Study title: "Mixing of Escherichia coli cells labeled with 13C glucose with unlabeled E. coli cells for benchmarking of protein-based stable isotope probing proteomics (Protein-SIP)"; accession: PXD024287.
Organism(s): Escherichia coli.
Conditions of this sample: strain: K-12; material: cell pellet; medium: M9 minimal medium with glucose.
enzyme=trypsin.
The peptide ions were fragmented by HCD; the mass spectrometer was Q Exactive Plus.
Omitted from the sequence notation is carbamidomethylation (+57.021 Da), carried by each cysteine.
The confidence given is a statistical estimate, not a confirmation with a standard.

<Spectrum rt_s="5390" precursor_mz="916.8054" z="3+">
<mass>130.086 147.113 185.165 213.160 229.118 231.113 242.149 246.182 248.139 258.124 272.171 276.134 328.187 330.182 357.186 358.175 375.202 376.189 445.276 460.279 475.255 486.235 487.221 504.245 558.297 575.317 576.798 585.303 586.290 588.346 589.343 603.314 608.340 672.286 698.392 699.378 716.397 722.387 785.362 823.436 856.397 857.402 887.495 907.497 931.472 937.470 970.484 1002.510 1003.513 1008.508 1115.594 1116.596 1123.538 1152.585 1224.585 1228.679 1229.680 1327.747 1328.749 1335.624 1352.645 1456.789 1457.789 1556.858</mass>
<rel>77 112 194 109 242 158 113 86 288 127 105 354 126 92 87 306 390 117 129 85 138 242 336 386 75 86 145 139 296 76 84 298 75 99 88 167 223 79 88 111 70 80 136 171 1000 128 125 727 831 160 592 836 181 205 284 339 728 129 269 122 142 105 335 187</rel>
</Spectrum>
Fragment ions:
y1 +K: 147.11
y2 +V: 246.18
y4 +AQ: 445.28
y5 +Y: 608.34
y6 +N: 722.39
y7 +T: 823.44
y8 +N: 937.47
y9 +A: 1008.51
y10 +D: 1123.54
y11 +T: 1224.59
y12 +Q: 1352.65
b2 +LV: 213.16
b10: 970.48
y1-NH3: 130.09
y12-NH3: 1335.62
b12-H2O: 1152.59
a2: 185.17
Shortlist:
  LVGTVNAGEEVTLLQTDANTNYAQVK	99%
Elemental formula: C118H194N32O43 | Calculated mass: 2747.3978 Da | Precursor error: -1.2 ppm | Share of listed intensity explained: 16% | Bonds covered: 13 of 25 | Species: Escherichia coli
Likely co-fragmented peptide: QFVEVIIAPSASEEALK, 2+, precursor 915.99. Ions: b2 276.13, b3 375.20, y4 460.28, b4 504.25, b5 603.31, b6 716.40, y9 931.47, y10 1002.51, y11 1115.59, y12 1228.68, y13 1327.75, y14 1456.79